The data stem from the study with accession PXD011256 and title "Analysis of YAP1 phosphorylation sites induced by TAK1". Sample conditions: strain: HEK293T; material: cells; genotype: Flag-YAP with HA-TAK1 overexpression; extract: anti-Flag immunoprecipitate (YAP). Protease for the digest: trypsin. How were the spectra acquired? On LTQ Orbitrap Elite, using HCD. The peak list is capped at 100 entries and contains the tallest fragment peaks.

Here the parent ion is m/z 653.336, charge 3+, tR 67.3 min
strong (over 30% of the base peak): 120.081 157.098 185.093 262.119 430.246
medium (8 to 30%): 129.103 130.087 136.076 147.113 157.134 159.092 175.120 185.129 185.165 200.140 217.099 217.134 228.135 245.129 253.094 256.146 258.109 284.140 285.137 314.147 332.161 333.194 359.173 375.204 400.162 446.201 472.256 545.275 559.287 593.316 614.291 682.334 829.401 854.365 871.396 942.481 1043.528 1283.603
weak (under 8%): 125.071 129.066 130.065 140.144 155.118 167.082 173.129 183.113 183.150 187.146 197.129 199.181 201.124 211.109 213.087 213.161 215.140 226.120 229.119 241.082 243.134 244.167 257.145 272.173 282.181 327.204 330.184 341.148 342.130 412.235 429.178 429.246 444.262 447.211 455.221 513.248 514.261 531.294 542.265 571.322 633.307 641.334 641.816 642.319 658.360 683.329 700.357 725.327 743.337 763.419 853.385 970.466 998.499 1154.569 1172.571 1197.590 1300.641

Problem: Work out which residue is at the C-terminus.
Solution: Lysine (K).

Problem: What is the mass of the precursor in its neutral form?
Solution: (m/z − 1.00728) × 3 = 1956.986 Da.

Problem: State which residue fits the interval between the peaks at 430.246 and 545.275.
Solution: Spacing 115.029 -> aspartate (D), residue mass 115.027.

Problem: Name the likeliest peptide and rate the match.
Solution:
#1 SPFNLVQETLFHDPWK (very strong, 99%)

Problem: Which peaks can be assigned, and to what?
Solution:
- 120.081: imm(F)
- 430.246: y3
- 157.098: a2
- 262.119: internal FN
- 185.093: b2
- 284.140: internal PW
- 228.135: internal NL
- 129.103: y1-H2O
- 253.094: internal HD
- 682.334: y5
- 333.194: y2
- 217.134: internal PF-CO
- 359.173: internal PFN
- 159.092: imm(W)
- 829.401: y6
- 200.140: internal NL-CO
- 400.162: internal FHD
- 130.087: y1-NH3
- 256.146: internal PW-CO
- 472.256: internal PFNL
- 147.113: y1
- 545.275: y4
- 942.481: y7
- 446.201: b4
- 375.204: internal FNL
- 559.287: b5
- 185.165: internal LV-CO
- 1043.528: y8
- 245.129: internal PF
- 314.147: b3-H2O
- 258.109: internal QE
- 285.137: internal FH
- 332.161: b3
- 1283.603: y10-NH3
- 327.204: internal NLV
- 1172.571: y9
- 542.265: b5-NH3
- 429.178: b4-NH3
- 513.248: internal LFHD
- 641.334: b6-NH3
- 642.319: y10-H2O(2+) 13C
- 213.087: internal DP
- 215.140: internal TL
- 571.322: internal PFNLV
- 1300.641: y10
- 658.360: b6
- 641.816: y10-H2O(2+)
- 412.235: y3-H2O
- 197.129: internal TL-H2O
- 531.294: a5
- 213.161: internal LV
- 700.357: y11(2+)
- 998.499: b9-H2O
- 167.082: b2-H2O
- 187.146: internal TL-CO
- 1154.569: y9-H2O

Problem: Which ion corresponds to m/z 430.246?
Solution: The signal at m/z 430.246 is annotated y3: the last 3 residues (PWK), charge 1+.

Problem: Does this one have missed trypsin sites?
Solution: No site was missed.

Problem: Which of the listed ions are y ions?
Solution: y1, y2, y3, y4, y5, y6, y7, y8, y9, y10 and y11.

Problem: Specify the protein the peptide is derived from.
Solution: Methyl-CpG-binding domain protein 4 (MBD4, O95243), residues 443 to 458.